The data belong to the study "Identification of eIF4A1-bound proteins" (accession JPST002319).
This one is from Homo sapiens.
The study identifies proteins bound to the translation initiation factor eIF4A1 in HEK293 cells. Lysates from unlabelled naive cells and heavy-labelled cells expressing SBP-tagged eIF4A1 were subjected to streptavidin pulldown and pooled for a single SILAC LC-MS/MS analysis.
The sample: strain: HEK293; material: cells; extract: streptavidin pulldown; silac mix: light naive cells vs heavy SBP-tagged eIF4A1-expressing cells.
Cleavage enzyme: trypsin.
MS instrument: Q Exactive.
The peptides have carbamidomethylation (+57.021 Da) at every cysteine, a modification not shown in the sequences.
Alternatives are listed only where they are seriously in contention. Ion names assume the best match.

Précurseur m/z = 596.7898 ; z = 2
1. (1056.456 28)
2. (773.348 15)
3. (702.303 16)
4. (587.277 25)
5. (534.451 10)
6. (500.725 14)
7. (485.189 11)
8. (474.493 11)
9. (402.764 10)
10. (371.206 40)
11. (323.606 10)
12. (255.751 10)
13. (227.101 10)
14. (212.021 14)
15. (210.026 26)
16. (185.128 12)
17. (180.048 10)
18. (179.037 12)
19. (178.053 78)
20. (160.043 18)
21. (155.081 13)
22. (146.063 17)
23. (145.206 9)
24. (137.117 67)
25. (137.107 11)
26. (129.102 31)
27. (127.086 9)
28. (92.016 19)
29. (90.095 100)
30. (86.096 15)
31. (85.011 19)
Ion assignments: 371.206 y_2 | 1056.456 y_9 | 587.277 y_4 | 702.303 y_5 | 773.348 y_6 | 185.128 y_1
Proposed peptide: K[Label:13C(6)15N(2)]GPEADSEWR[Label:13C(6)15N(4)]
Probability: 99%
Other candidates: none
Molecular formula: C38[13C]12H75N9[15N]6O18 | Mass error: +0.9 ppm